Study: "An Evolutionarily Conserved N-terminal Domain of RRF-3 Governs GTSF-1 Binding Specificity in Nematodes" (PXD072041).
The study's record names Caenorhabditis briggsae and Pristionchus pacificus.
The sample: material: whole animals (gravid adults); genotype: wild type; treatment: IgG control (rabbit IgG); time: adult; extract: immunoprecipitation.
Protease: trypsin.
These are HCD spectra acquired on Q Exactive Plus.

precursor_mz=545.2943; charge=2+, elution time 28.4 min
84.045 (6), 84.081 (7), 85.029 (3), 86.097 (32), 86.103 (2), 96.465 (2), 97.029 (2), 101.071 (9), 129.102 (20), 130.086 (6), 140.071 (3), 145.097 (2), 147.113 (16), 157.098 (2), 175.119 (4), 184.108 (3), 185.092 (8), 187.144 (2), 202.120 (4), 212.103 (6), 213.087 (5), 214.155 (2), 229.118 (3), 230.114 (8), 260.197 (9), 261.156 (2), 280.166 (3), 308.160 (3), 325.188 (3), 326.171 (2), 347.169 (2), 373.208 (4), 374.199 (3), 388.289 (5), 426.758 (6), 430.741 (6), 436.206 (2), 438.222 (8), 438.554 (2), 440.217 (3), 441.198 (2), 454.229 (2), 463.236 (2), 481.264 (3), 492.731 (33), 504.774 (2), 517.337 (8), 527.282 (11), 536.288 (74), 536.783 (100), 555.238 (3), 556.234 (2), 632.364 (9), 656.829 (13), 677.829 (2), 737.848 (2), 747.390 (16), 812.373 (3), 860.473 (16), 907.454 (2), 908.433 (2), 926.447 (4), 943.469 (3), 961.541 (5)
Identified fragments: 536.783 = parent-17(2+), 536.288 = parent-18(2+), 86.097 = Imm-L/I, 129.102 = y1-18, 147.113 = y1, 747.390 = y6, 860.473 = y7, 101.071 = a1, 632.364 = y5, 260.197 = y2, 230.114 = b2, 517.337 = y4, 84.081 = Imm-K-17, 130.086 = y1-17, 84.045 = Imm-E-18, 430.741 = y7(2+), 212.103 = b2-18, 213.087 = b2-17, 388.289 = y3, 202.120 = a2, 926.447 = b8-17, 555.238 = b5-18, 812.373 = b7-18, 440.217 = b4-18, 481.264 = y8(2+), 374.199 = y6(2+), 943.469 = b8, 229.118 = int(LD), 325.188 = b3-18, 463.236 = b8-18(2+), 441.198 = b4-17, 326.171 = b3-17
Proposed peptides:
  QTLDDEKLK (confidence 99%)
Mods: none; Chemical formula: C46H80N12O18; Theoretical neutral mass: 1088.5714 Da; Intensity explained: 74%; Backbone bonds with an ion: 8 of 8; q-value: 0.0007; From protein: Uncharacterized protein (WBGene00304912, A0A8R1Z8F5); Residues: 552-560; Protein's organism: Pristionchus pacificus